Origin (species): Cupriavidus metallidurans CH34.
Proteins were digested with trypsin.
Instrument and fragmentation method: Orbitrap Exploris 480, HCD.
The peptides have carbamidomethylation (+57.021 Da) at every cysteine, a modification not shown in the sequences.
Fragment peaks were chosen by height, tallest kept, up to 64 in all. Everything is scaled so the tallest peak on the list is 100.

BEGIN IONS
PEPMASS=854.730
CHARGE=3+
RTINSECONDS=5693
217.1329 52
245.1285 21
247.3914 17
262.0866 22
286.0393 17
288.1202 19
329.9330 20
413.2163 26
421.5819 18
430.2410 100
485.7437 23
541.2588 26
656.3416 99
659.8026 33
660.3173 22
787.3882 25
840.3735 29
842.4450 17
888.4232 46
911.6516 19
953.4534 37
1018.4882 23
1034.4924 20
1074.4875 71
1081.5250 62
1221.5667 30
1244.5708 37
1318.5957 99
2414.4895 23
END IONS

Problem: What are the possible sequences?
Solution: M[Oxidation]NALEHQLQYPFGETMPEPGTR (confidence 0.99)

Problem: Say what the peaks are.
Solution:
217.13 → internal PF-CO
245.13 → internal PF
262.09 → b2
288.12 → internal GET
413.22 → y4-NH3
430.24 → y4
541.26 → b9++
656.34 → y6
659.80 → y12++
787.39 → y7
840.37 → b7
888.42 → y8
953.45 → b8
1074.49 → y10
1081.53 → b9
1221.57 → y11
1244.57 → b10
1318.60 → y12

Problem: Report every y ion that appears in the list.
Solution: y4, y6, y7, y8, y10, y11 and y12.

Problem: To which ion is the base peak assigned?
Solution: Assignment for m/z 430.2410: y4, i.e. the last 4 residues (PGTR), charge 1+.

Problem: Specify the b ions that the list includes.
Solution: b2, b7, b8, b9 and b10.

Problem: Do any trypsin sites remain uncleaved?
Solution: No, none.